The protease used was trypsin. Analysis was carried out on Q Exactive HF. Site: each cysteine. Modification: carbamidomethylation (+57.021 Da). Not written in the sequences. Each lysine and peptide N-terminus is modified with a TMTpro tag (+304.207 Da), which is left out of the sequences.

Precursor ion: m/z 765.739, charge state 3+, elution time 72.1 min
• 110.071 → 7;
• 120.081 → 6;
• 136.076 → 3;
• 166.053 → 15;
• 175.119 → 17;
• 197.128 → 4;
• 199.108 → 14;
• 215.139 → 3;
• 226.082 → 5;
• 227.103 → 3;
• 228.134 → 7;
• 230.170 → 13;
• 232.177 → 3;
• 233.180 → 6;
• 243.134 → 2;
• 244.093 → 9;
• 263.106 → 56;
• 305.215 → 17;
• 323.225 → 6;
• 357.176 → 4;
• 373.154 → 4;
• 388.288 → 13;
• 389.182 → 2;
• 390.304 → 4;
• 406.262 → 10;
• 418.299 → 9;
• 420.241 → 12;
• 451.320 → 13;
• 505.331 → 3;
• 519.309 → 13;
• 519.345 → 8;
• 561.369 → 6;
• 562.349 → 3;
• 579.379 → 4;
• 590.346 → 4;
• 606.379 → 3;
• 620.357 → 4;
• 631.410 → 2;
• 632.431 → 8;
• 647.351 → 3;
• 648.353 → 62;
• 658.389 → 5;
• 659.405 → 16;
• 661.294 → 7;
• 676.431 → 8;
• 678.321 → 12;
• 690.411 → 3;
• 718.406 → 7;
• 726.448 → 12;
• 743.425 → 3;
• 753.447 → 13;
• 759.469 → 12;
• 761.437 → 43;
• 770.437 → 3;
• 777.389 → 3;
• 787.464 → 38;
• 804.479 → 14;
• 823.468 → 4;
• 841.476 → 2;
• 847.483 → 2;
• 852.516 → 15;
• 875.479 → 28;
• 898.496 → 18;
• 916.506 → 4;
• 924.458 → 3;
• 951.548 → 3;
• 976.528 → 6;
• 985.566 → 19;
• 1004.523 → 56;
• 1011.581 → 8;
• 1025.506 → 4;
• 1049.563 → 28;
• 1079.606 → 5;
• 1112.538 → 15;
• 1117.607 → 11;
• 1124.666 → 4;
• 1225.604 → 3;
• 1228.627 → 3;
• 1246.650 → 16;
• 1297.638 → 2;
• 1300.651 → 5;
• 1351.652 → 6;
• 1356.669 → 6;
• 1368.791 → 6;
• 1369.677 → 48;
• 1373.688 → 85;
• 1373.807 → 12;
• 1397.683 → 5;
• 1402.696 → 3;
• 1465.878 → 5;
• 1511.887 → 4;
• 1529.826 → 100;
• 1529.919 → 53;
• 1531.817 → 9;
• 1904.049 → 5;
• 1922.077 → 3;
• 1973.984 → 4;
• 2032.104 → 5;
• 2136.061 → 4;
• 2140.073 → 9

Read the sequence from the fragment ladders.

Precursor m/z = 765.739, charge = 3+, neutral mass = 2294.195 Da.

The y series goes from the C-terminus, and its starting value is water plus a proton (19.018):
y1 166.053: +147.035 = M(+15.99)
y2 263.106: +97.053 = P
y4 823.468: +560.362 = a gap that may be K(+304.21) + Q (this step gives no order)
y6 1049.563: +226.095 = a gap that may be E + P (this step gives no order)
The last y ion falls 1245.64 short of MH+, which corresponds to a gap (residues unknown)

Series: b; read from: N-terminus; start: a proton (1.007):
b1 420.241: +419.234 = D with the terminal +304.21
b2 519.309: +99.068 = V
b3 648.353: +129.044 = E
b4 761.437: +113.084 = L/I
b5 875.479: +114.042 = N
b6 1004.523: +129.044 = E
b7 1117.607: +113.084 = L/I
b8 1246.650: +129.043 = E

Putting the steps together: DVELNELE[226.095][560.362]PM(ox). This is not a full sequence. Leu and Ile weigh the same, so both are written L.

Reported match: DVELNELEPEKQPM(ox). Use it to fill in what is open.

PE accounts for the 226.095 gap (calc. 226.095).
K(tmtpro)Q accounts for the 560.362 gap (calc. 560.361).
Its calculated mass is 2294.196 Da, and the precursor gives 2294.195.

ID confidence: 0.99
Matched peaks: 166.053 (y1), 199.108 (y2-CH4SO), 263.106 (y2), 305.215 (cleaved tag), 357.176 (internal ELN), 373.154 (y3-H2O), 420.241 (b1), 519.309 (b2), 620.357 (a3), 648.353 (b3), 659.405 (internal PEK), 690.411 (internal EKQ), 743.425 (b4-H2O), 759.469 (y4-CH4SO), 761.437 (b4), 787.464 (internal PEKQ), 823.468 (y4), 847.483 (a5), 875.479 (b5), 976.528 (a6), 985.566 (y6-CH4SO), 1004.523 (b6), 1049.563 (y6), 1117.607 (b7), 1246.650 (b8)